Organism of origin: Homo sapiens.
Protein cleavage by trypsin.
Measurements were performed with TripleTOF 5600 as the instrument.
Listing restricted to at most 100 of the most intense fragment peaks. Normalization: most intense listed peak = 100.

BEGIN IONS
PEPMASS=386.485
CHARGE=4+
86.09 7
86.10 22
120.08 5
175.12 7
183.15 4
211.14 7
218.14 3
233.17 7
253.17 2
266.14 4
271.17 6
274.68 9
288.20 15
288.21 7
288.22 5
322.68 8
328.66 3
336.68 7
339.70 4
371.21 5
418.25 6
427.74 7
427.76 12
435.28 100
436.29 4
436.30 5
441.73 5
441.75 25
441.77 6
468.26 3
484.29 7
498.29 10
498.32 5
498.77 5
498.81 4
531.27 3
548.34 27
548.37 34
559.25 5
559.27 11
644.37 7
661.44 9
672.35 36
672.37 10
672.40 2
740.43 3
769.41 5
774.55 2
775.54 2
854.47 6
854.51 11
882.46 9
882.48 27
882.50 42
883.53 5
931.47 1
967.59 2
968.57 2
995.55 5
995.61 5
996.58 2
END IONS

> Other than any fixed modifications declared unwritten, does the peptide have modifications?
Yes, it is modified: carbamidomethylation on C4.

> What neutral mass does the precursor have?
Evaluating 4 × (m/z − 1.00728) gives 1541.911 Da.

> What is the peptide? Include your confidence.
LREC[+57.0215]LPLIIFLR, 99%

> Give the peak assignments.
86.10 = L/I immonium, 120.08 = F immonium, 175.12 = y_1, 211.14 = int LP, 218.14 = y_3 2+, 253.17 = b_2-NH3, 271.17 = y_2-NH3, 274.68 = y_4 2+, 288.20 = y_2, 336.68 = b_5 2+, 418.25 = y_3-NH3, 435.28 = y_3, 436.29 = y_7 2+, 441.75 = b_7 2+, 498.29 = b_8 2+, 531.27 = a_4, 548.37 = y_4, 559.27 = b_4, 661.44 = y_5, 672.35 = b_5, 769.41 = b_6, 882.48 = b_7

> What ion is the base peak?
m/z: 435.28 | Ion: y_3 | Description: the last 3 residues (FLR), charge 1+

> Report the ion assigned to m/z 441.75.
What appears at m/z 441.75 is b_7 2+, namely the first 7 residues (LRECLPL), charge 2+.

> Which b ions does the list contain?
b4, b5, b6, b7 and b8.

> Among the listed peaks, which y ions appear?
y1, y2, y3, y4, y5 and y7.